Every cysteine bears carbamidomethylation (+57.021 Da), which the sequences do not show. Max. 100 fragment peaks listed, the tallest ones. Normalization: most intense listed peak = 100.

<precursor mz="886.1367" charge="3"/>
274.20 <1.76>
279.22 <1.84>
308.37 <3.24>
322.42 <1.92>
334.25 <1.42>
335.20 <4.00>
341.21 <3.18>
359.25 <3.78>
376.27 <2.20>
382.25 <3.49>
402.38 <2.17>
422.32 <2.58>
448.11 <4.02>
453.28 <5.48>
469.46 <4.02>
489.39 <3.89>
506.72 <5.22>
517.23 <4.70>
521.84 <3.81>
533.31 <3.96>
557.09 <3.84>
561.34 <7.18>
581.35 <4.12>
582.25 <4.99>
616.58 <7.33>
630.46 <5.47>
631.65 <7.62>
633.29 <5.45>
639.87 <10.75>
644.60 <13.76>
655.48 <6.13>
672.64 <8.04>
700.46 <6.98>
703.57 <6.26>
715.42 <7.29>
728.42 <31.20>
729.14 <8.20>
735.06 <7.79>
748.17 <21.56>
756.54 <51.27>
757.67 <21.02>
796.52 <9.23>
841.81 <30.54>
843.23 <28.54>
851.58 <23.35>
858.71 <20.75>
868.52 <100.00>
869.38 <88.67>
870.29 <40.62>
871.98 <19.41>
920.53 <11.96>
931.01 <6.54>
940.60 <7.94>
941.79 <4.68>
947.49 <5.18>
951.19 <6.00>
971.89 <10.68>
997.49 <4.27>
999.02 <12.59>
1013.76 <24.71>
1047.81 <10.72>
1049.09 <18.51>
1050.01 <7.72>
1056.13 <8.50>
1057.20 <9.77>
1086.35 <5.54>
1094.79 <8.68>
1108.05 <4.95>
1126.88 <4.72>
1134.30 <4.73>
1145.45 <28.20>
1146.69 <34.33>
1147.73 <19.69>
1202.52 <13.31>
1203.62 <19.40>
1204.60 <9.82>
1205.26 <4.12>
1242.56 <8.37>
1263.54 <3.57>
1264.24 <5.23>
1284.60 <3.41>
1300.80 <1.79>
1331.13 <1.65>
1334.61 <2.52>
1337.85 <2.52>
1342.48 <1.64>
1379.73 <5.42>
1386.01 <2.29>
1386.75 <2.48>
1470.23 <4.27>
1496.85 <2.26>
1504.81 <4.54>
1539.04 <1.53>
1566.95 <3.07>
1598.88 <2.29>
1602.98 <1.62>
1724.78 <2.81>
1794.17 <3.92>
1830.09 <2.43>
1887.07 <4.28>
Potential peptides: {"[Formyl]-GASFAVADATLLGAPVESLTLNQQVR": "65%", "anything else": "35%"}
Precursor neutral mass: 2655.388 Da
Fragment annotation: 402.38 [y3+], 644.60 [y5+], 858.71 [y7+], 971.89 [y8+], 756.54 [y14++], 561.34 [b6+], 1598.88 [b17+]

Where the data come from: Species of origin: Arabidopsis thaliana. Digestion of the proteins employed trypsin. Data were collected on LTQ Orbitrap Velos. Expect fragment mass errors of up to 0.5 m/z.